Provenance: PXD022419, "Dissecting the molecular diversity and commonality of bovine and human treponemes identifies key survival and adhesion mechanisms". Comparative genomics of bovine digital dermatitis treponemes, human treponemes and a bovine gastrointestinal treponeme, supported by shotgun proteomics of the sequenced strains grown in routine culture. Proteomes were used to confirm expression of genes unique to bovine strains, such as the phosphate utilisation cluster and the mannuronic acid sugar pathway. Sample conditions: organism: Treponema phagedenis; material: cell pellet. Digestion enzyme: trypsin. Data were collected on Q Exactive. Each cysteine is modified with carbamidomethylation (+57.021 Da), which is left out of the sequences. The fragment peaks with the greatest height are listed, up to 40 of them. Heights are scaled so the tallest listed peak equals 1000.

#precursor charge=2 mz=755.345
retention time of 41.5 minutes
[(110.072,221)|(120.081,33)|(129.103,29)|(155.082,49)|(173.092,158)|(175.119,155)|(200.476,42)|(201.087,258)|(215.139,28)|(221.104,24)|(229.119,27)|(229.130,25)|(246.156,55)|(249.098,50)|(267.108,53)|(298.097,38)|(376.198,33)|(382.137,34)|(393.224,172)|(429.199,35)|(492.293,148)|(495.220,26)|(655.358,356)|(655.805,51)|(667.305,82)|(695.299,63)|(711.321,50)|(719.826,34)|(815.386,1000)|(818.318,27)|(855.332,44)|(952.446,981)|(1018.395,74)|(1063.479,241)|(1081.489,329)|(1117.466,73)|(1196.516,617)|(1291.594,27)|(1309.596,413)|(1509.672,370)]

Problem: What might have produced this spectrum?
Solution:
- AELDEHCYVFAR, 0.99

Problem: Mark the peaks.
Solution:
m/z 110.072: immonium H
m/z 120.081: immonium F
m/z 173.092: a_2
m/z 175.119: y_1
m/z 201.087: b_2
m/z 229.119: internal-LD
m/z 229.130: y_2-NH3
m/z 246.156: y_2
m/z 249.098: internal-EH-H2O
m/z 267.108: internal-EH
m/z 298.097: internal-HC
m/z 376.198: y_3-NH3
m/z 382.137: internal-DEH
m/z 393.224: y_3
m/z 429.199: b_4
m/z 492.293: y_4
m/z 495.220: internal-LDEH
m/z 655.358: y_5
m/z 667.305: a_6
m/z 695.299: b_6
m/z 719.826: y_11++
m/z 815.386: y_6
m/z 855.332: b_7
m/z 952.446: y_7
m/z 1018.395: b_8
m/z 1063.479: y_8-H2O
m/z 1081.489: y_8
m/z 1117.466: b_9
m/z 1196.516: y_9
m/z 1291.594: y_10-H2O
m/z 1309.596: y_10
m/z 1509.672: prec

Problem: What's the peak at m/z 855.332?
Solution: Identity of m/z 855.332: b_7 - the first 7 residues (AELDEHC), charge 1+.